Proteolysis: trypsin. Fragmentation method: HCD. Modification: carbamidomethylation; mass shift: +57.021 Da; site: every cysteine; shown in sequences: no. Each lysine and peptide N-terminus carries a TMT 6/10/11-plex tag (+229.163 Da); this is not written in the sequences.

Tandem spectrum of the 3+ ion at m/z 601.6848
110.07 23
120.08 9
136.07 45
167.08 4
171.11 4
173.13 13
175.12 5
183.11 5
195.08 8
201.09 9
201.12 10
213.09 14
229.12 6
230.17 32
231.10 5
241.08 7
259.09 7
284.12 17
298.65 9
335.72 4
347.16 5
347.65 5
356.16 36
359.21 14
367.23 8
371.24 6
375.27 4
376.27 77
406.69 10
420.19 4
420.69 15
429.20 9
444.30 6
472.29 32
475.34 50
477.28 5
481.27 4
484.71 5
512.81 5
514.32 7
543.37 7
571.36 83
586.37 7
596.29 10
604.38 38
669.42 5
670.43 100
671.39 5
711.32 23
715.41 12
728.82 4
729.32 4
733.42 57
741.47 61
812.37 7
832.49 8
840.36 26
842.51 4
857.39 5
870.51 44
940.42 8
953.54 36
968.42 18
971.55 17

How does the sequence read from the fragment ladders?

The uncharged mass of the precursor at m/z 601.6848 (3+) is 1802.033 Da.

Beginning at water plus a proton (19.018), read the y ions from the C-terminus:
y1 376.27: +357.25 = K(+229.16)
y2 475.34: +99.07 = V
y3 604.38: +129.04 = E
y4 733.42: +129.04 = E
y5 832.49: +99.07 = V
From the last y ion to the whole peptide (MH+): 970.55 = a gap of unknown composition

b ladder from the N-terminus, baseline proton = 1.007:
b1 359.21: +358.20 = E with the terminal +229.16
b2 472.29: +113.08 = L/I
b3 571.36: +99.07 = V
b4 670.43: +99.07 = V
b5 741.47: +71.04 = A
b6 870.51: +129.04 = E
b7 971.55: +101.04 = T

Peptide: ELVVAETVEEVK | calculated mass: 1802.044 Da. The steps do not tell L from I, so the letters chosen there are not shown by the ladders.

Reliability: 0.99
Annotation: 376.27 [y1], 475.34 [y2], 604.38 [y3], 733.42 [y4], 832.49 [y5], 359.21 [b1], 472.29 [b2], 571.36 [b3], 670.43 [b4], 741.47 [b5], 870.51 [b6], 971.55 [b7], 586.37 [y3-H2O], 715.41 [y4-H2O], 953.54 [b7-H2O], 444.30 [a2], 543.37 [a3], 842.51 [a6], 171.11 [int VA], 173.13 [int TV-CO], 183.11 [int TV-H2O], 201.09 [int AE], 201.12 [int TV], 213.09 [int ET-H2O], 229.12 [int VE], 231.10 [int ET], 241.08 [int EE-H2O], 259.09 [int EE], 230.17 [cleaved tag]